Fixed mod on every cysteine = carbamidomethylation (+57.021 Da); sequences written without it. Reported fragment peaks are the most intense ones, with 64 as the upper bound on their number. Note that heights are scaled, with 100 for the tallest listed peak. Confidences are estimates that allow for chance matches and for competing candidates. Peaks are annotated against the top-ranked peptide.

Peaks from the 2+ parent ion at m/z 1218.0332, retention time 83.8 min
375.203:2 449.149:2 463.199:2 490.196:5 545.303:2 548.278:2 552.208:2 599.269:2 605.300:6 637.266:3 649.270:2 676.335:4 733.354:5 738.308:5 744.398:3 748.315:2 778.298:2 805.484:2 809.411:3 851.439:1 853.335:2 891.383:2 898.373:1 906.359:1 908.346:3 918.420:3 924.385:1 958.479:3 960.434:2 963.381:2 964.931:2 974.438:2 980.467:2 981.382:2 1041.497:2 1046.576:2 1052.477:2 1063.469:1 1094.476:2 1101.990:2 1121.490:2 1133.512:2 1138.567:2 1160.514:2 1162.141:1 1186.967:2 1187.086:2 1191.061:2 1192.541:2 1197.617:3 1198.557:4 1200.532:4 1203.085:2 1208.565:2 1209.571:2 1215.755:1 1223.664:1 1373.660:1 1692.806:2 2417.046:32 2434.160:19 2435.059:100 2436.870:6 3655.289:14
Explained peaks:
b5	490.196
y5	548.278
y6	605.300
b6	637.266
y7	676.335
y8	733.354
b7	738.308
b8	853.335
y18-NH3^2+	891.383
b9-H2O	906.359
b9	924.385
b10-H2O	963.381
y19-NH3^2+	964.931
b10	981.382
y11	1063.469
b11	1094.476
y23^2+	1160.514
y12-H2O	1192.541
parent	2435.059
Best hit: DSMGVFTDAGLMFESNGAGGTNTR (0.99)
PTMs: none
Theoretical neutral mass: 2434.0529 Da
Error: -0.4 ppm
Share of listed intensity explained: 48%
Cleavages seen: 13 of 23
Stretches of unproven order: S2-V5, M12-F13, E14-N16, G20-R24

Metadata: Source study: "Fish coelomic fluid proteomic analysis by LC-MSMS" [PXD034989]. The proteins had been digested by trypsin. The peptides were measured on timsTOF Pro.